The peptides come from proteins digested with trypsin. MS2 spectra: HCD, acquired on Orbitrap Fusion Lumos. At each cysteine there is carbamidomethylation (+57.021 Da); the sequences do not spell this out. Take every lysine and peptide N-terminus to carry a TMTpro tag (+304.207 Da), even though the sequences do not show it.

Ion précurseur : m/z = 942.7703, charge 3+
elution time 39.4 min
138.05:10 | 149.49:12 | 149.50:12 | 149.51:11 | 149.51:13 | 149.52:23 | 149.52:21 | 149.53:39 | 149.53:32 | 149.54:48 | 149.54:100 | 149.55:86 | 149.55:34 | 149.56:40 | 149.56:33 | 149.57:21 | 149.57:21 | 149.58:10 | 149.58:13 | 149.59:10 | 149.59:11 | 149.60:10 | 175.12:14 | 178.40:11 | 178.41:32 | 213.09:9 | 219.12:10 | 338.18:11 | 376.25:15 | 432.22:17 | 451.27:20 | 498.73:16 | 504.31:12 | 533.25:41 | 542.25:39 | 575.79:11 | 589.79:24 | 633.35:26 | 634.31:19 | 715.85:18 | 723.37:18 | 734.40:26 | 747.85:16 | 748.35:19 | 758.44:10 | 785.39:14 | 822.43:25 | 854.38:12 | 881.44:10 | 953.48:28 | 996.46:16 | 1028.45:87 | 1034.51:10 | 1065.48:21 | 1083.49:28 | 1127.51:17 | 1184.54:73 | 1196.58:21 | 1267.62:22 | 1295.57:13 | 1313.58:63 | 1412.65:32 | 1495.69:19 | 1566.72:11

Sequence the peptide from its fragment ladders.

For precursor m/z 942.7703 and charge 3+: neutral mass 2825.289 Da.

Here is the y series, read from the C-terminus and starting from water plus a proton (19.018):
y1 175.12: +156.10 = R
y2 338.18: +163.06 = Y
y3 451.27: +113.09 = L/I
y? 854.38: +403.11 = unidentified residues
y? 1028.45: +174.07 = tentatively S + S
y? 1127.51: +99.06 = V
y? 1184.54: +57.03 = G
y? 1313.58: +129.04 = E
y? 1412.65: +99.07 = V
Last y -> MH+ (whole peptide): 1413.65 = unidentified residues

b ladder as read from the N-terminus, with a proton (1.007) as the base:
b1 376.25: +375.24 = A with the terminal +304.21
b2 504.31: +128.06 = Q
b3 633.35: +129.04 = E
b4 734.40: +101.05 = T
b5 881.44: +147.04 = M(+15.99)
b6 996.46: +115.02 = D
b7 1083.49: +87.03 = S
b8 1196.58: +113.09 = L/I
b9 1267.62: +71.04 = A

Between the cleavages of b 1267.62 and y 1412.65, by the precursor mass: 147.03 = M(+15.99)

Putting the steps together: AQETM[Oxidation]DSLAM[Oxidation]VEGV<174.07><403.11>LYR. This is not a full sequence. I and L are not distinguished.

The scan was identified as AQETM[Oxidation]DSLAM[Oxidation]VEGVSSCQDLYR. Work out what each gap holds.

SS weighs 174.064, for the gap of 174.07.
C[Carbamidomethyl]QD weighs 403.116, for the gap of 403.11.
Whole peptide: calculated 2825.284 Da, measured 2825.289.

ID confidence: 99%
Fragment assignments: y1 = 175.12; y2 = 338.18; b1 = 376.25; y3 = 451.27; b2 = 504.31; b3 = 633.35; b4 = 734.40; y6 = 854.38; b5 = 881.44; b6 = 996.46; y8 = 1028.45; b7-H2O = 1065.48; b7 = 1083.49; y9 = 1127.51; y10 = 1184.54; b8 = 1196.58; b9 = 1267.62; y11-H2O = 1295.57; y11 = 1313.58; y12 = 1412.65; y13-CH4SO = 1495.69; y14-CH4SO = 1566.72